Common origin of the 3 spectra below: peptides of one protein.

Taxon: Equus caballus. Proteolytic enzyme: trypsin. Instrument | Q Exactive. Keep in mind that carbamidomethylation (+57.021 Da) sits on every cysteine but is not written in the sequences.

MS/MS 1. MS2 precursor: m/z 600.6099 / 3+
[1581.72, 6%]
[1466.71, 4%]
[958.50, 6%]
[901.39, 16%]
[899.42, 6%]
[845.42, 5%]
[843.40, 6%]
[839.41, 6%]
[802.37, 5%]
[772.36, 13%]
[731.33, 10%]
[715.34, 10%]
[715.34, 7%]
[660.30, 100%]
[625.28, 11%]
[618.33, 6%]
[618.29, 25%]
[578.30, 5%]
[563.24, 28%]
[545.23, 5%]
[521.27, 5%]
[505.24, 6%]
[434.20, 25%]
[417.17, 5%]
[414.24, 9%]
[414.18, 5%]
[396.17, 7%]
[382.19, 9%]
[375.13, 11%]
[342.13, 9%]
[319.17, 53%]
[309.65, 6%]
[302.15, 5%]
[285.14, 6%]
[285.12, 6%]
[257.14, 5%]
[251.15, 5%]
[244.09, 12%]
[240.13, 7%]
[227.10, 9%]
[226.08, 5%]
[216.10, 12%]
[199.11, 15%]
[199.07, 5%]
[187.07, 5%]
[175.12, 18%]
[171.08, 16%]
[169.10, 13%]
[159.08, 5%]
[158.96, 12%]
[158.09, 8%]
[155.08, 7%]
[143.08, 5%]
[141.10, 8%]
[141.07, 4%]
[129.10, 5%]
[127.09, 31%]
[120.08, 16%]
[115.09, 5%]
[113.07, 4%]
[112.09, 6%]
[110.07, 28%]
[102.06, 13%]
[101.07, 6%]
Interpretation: NEMLHFEPAAPEDSGR - 0.99
Ion assignments: imm E (102.06), imm H (110.07), imm R-NH3 (112.09), internal AA-CO (115.09), imm F (120.08), internal PA-CO (141.10), internal AA (143.08), y1-NH3 (158.09), internal PA (169.10), y1 (175.12), internal EP-CO (199.11), a2 (216.10), b2-H2O (226.08), internal EP (227.10), internal PAA (240.13), b2 (244.09), internal LH (251.15), internal HF-CO (257.14), internal HF (285.14), y3-NH3 (302.15), y3 (319.17), internal PED (342.13), b3 (375.13), internal MLH (382.19), internal HFE-H2O (396.17), internal HFE (414.18), y4-NH3 (417.17), y4 (434.20), y5-H2O (545.23), y5 (563.24), b5 (625.28), y6 (660.30), y7 (731.33), y8 (802.37), y9 (899.42), b7 (901.39)

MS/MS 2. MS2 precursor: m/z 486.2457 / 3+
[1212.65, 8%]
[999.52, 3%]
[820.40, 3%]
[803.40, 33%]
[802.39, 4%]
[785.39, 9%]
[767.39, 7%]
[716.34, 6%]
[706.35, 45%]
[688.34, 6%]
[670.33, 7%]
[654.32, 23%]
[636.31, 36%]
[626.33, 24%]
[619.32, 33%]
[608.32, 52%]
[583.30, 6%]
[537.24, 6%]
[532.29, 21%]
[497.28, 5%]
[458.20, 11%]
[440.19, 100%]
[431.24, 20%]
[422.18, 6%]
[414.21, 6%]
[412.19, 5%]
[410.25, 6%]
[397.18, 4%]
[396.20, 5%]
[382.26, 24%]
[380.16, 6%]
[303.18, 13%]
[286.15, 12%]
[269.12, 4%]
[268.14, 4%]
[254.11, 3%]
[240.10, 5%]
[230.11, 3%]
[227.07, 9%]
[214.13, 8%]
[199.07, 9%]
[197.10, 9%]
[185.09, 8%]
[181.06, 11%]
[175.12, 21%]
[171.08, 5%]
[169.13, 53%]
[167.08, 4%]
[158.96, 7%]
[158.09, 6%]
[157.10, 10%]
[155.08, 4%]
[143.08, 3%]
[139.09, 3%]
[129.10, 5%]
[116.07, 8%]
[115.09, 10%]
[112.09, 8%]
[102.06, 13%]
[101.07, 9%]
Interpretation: EDGRPVPSSTQQR - 0.99
Ion assignments: imm Q (101.07), a1 (102.06), imm R-NH3 (112.09), internal PS-CO (157.10), y1-NH3 (158.09), internal PS-H2O (167.08), y1 (175.12), internal PS (185.09), internal GR (214.13), b2-H2O (227.07), internal TQ (230.11), b5-H2O 2+ (269.12), y2-NH3 (286.15), y2 (303.18), internal GRPV (410.25), y3-NH3 (414.21), y3 (431.24), b4-H2O (440.19), b4 (458.20), y4 (532.29), b5-H2O (537.24), y5 (619.32), a6 (626.33), b6-H2O (636.31), b6 (654.32), y6-H2O (688.34), y6 (706.35), y7-H2O (785.39), y7 (803.40), b8-H2O (820.40), y9 (999.52), y11 (1212.65)

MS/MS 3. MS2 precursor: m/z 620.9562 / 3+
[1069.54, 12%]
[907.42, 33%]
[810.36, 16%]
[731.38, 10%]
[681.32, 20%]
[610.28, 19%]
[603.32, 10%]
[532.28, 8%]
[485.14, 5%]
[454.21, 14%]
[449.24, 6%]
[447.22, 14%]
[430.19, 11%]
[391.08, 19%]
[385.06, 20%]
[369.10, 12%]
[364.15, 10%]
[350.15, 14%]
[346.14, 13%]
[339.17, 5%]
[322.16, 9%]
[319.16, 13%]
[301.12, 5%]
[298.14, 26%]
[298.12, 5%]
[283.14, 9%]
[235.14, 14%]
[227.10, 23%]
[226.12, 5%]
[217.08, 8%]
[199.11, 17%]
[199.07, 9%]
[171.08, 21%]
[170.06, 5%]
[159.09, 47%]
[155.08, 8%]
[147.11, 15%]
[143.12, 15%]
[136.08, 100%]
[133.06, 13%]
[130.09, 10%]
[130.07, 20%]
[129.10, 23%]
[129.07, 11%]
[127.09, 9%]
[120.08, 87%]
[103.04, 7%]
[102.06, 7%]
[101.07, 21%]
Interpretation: ESFYWQLPEAYQGDK - 0.99
Ion assignments: imm Q (101.07), a1 (102.06), imm F (120.08), y1-H2O (129.10), y1-NH3 (130.09), imm Y (136.08), y1 (147.11), imm W (159.09), b2-H2O (199.07), internal PE-CO (199.11), b2 (217.08), internal PE (227.10), internal PEA (298.14), internal QGD (301.12), y3 (319.16), internal YW-CO (322.16), b3-H2O (346.14), internal YW (350.15), b3 (364.15), y4-NH3 (430.19), y4 (447.22), y8 2+ (454.21), y5 (610.28), y6 (681.32), y7 (810.36), y8 (907.42)

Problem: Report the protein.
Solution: Basement membrane-specific heparan sulfate proteoglycan core protein (HSPG2, F7DMY7).